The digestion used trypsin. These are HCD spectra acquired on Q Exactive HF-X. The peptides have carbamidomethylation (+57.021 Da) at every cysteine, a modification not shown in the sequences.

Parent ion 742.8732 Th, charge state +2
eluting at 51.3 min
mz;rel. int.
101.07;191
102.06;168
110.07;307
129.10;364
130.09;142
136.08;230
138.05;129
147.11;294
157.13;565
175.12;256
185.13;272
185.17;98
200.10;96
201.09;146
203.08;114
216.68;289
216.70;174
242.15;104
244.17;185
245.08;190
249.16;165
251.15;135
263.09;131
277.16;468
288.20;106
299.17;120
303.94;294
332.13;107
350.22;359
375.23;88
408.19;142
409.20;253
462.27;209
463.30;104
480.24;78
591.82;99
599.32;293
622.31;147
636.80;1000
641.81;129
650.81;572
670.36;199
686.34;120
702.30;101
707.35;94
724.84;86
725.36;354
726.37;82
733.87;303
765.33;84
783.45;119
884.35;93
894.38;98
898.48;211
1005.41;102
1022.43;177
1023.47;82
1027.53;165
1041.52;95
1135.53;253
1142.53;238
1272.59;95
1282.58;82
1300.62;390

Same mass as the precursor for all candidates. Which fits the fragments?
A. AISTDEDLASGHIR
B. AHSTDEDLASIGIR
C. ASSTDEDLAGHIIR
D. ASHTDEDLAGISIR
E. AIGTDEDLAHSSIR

E, peptide AIGTDEDLAHSSIR.

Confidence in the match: 99%
Matched peaks: y1 175.12 | y2 288.20 | y3 375.23 | y4 462.27 | y5 599.32 | y6 670.36 | y7 783.45 | y8 898.48 | y9 1027.53 | y10 1142.53 | y11 2+ 622.31 | y12 1300.62 | y12 2+ 650.81 | y13 2+ 707.35 | b2 185.13 | b3 242.15 | b7 702.30 | b10 1023.47 | y12-H2O 1282.58 | y12-H2O 2+ 641.81 | a2 157.13 | precursor-H2O 2+ 733.87 | immonium E 102.06 | immonium H 110.07